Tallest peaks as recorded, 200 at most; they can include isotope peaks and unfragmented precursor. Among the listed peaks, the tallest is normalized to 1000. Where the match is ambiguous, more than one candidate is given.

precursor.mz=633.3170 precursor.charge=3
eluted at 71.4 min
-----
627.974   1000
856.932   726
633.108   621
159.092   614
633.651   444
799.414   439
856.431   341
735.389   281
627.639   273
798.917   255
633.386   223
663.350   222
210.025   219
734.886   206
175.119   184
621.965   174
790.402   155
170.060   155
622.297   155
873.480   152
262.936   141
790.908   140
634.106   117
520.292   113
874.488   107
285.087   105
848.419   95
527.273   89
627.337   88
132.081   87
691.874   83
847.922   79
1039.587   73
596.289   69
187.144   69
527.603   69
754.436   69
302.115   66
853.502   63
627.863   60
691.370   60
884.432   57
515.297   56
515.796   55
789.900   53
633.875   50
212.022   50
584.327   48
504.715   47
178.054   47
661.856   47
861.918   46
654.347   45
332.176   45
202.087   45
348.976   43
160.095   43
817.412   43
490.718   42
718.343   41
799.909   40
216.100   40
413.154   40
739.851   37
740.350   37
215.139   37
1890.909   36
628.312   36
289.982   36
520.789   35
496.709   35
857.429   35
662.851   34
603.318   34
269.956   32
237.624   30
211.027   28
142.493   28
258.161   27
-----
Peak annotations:
y1 +R 175.119
y5 663.350
y5(2+) 332.176
y7 +PL 873.480
y8(2+) +R 515.297
y10(2+) +SH 627.337
y11(2+) +Q 691.370
y12(2+) +S 734.886
y13(2+) +Q 798.917
y14(2+) +D 856.431
b2 +WD 302.115
y13-17(2+) 790.402
y14-17(2+) 847.922
b8-17(2+) 504.715
b12-17(2+) 739.851
precursor-17(3+) 627.639
imm W 159.092
imm W iso1 160.095
y8(2+) iso1 515.796
y11(2+) iso1 691.874
y12(2+) iso1 735.389
b12-17(2+) iso1 740.350
y13-17(2+) iso1 790.908
y13(2+) iso1 799.414
y13(2+) iso2 799.909
y14-17(2+) iso1 848.419
y7 iso1 874.488
Proposed peptides:
1. WDQSQSHRPLPYVER | near certain, 99%
Molecular formula: C84H124N26O25 | Calculated mass: 1896.9231 Da | Share of listed intensity explained: 41% | Precursor neutral mass: 1896.929 Da | Order not fixed by the main ion series: S6-H7, P9-L10, P11-E14

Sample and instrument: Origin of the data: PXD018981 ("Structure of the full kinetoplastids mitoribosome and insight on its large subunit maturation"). Species in the dataset: Leishmania tarentolae and Trypanosoma cruzi cruzi. enzyme=trypsin. Which instrument? Q Exactive.